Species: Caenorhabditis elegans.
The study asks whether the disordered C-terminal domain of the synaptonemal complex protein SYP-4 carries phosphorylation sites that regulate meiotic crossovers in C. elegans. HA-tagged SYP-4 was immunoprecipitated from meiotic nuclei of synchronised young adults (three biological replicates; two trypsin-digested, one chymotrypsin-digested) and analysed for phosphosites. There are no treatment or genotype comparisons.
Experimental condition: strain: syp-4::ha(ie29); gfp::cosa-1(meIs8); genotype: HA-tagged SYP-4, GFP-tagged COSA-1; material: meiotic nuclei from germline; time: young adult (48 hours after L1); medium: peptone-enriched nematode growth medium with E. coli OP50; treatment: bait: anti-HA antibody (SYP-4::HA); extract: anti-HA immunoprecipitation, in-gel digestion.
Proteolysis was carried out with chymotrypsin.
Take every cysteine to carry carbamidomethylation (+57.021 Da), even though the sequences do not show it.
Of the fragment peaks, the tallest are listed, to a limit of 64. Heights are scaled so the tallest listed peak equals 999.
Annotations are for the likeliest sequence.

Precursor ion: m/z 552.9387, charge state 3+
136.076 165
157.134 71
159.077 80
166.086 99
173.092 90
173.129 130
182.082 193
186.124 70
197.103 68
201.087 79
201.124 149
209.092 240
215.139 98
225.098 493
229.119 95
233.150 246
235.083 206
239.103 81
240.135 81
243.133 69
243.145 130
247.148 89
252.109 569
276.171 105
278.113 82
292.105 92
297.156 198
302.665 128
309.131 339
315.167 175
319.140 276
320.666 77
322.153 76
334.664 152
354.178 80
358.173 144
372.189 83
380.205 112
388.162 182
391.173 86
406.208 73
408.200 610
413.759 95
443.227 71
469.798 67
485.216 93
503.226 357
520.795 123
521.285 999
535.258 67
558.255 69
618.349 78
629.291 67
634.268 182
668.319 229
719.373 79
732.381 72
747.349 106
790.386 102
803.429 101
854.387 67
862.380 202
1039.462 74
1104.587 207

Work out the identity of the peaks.
521.285 is b5, 408.200 is b4, 252.109 is b2, 309.131 is b3, 233.150 is y2, 668.319 is b6, 235.083 is b2-17, 334.664 is b6^2, 380.205 is a4, 790.386 is b8-64, 803.429 is y7, 215.139 is y2-18, 292.105 is b3-17, 391.173 is b4-17, 372.189 is internal NKE, 354.178 is internal NKE-18, 618.349 is y5, 1039.462 is b10, 443.227 is internal ANKE, 854.387 is b8

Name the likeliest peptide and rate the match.
NHGVIM(ox)ADANKEQTL
Conf.: confident
Runners-up: none close

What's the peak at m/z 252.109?
For m/z 252.109, the assignment is b2: the first 2 residues (NH), charge 1+.